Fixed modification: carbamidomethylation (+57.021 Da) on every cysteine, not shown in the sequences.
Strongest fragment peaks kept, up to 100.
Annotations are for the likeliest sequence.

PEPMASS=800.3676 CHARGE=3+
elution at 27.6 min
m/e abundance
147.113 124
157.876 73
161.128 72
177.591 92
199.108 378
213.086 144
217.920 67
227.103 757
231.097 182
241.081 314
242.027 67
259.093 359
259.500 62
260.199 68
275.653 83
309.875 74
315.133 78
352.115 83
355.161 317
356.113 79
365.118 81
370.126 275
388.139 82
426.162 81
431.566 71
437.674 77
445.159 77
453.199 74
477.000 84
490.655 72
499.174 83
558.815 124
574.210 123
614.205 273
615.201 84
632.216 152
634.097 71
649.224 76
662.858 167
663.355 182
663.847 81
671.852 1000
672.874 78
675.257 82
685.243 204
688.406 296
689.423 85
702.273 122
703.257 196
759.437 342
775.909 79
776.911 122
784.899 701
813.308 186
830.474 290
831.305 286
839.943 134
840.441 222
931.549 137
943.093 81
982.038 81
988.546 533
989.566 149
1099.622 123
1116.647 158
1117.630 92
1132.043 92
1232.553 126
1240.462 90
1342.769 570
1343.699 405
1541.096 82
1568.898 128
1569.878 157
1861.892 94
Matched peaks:
147.113 → y1 +K
260.199 → y2 +L
688.406 → y5 +GEK(+114.04)
759.437 → y6 +A
830.474 → y7 +A
931.549 → y8 +T
988.546 → y9 +G
558.815 → y10 2+ +Q
671.852 → y12 2+ +PE
784.899 → y14 2+ +PE
259.093 → b2 +EE
388.139 → b3 +E
632.216 → b5 +ED
703.257 → b6 +A
831.305 → b7 +Q
662.858 → y12-H2O 2+
663.355 → y12-NH3 2+
775.909 → y14-H2O 2+
839.943 → y15-H2O 2+
840.441 → y15-NH3 2+
241.081 → b2-H2O
370.126 → b3-H2O
499.174 → b4-H2O
614.205 → b5-H2O
685.243 → b6-H2O
813.308 → b7-H2O
231.097 → a2
675.257 → a6
199.108 → int(PE-CO)
227.103 → int(PE)
315.133 → int(DAQ)
355.161 → int(QPE)
445.159 → int(EEDA)
453.199 → int(PEPE)
615.201 → b5-H2O 13C
663.847 → y12-NH3 2+ 13C
Putative peptide: EEEEDAQPEPEQGTAAGEK(+114.04)LK
Match probability: 0.99
Alternative assignments: none
PTMs: a diglycine remnant of ubiquitin on K19; Elemental formula: C98H155N27O43; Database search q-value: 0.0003

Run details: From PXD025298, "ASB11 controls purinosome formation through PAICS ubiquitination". Sample species: Homo sapiens. SILAC-labelled (Arg10/Lys6 vs light) human kidney cells treated with 1 mM MG132 for 16 h; urea lysis, Lys-C/trypsin digestion, anti-K-ε-GG ubiquitin remnant enrichment, nanoLC-MS/MS on Orbitrap Elite. Sample conditions: material: kidney cells; treatment: proteasome inhibitor MG132; dose: 1 mM; time: 16 hours; medium: SILAC DMEM with 10% dialyzed fetal bovine serum; extract: K-ε-GG ubiquitin remnant peptide enrichment; method: SILAC (heavy Arg10/Lys6 vs light), Orbitrap Elite; silac mix: ASB11 overexpression (heavy) vs empty vector (light). Enzyme: trypsin. Fragmentation type: HCD.